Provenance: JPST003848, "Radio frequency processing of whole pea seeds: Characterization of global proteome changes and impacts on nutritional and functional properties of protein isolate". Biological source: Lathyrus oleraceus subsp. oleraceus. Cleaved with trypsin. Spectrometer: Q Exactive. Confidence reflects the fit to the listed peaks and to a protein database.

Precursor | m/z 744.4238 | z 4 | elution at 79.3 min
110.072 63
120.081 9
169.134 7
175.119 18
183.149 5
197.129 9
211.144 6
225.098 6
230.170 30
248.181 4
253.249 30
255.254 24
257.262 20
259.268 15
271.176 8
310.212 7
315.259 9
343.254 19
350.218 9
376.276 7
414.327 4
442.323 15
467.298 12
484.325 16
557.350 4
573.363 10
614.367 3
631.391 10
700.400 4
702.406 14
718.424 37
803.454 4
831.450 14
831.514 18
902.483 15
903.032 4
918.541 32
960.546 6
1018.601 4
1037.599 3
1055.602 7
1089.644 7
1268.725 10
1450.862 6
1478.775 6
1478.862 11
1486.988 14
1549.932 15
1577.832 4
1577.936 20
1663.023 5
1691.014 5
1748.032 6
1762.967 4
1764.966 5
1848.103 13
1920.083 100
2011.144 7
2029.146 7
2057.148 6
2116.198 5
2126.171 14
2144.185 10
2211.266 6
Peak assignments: {"immonium H": 110.072, "immonium F": 120.081, "internal PV-CO": 169.134, "y1": 175.119, "internal PL-CO": 183.149, "internal PV": 197.129, "internal PL": 211.144, "internal HS": 225.098, "cleaved tag": 230.170, "y2-NH3": 271.176, "internal PLV": 310.212, "a1": 315.259, "b1": 343.254, "a2": 414.327, "b2": 442.323, "y4-NH3": 467.298, "y4": 484.325, "b3": 573.363, "y5-NH3": 614.367, "y5": 631.391, "b4": 702.406, "y6": 718.424, "a5": 803.454, "b5": 831.450, "y7": 831.514, "b6": 902.483, "b15++": 903.032, "y8": 918.541, "b16++": 960.546, "y9-H2O": 1037.599, "y9": 1055.602, "b9": 1268.725, "a11": 1450.862, "b11": 1478.862, "a12": 1549.932, "b12": 1577.936, "a13": 1663.023, "b13": 1691.014, "b14": 1748.032, "b16": 1920.083, "a17": 2029.146, "b17": 2057.148, "b18-H2O": 2126.171, "b18": 2144.185}
Sequence: [TMT6plex]-LVMEEAPLRPLVLGGDHSISFPVIR
Certainty: 0.99
Modifications: a TMT 6/10/11-plex tag on the N-terminus | Formula: C133[13C]4H225N34[15N]O36S | Calculated mass: 2973.6677 Da | Intensity explained: 77% | Backbone bonds with an ion: 19 of 24 | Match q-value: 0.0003 | Species: Pisum sativum | Neutral mass: 2973.666 Da | Residues the ladder does not order: P7-R9, P10-L11, P22-I24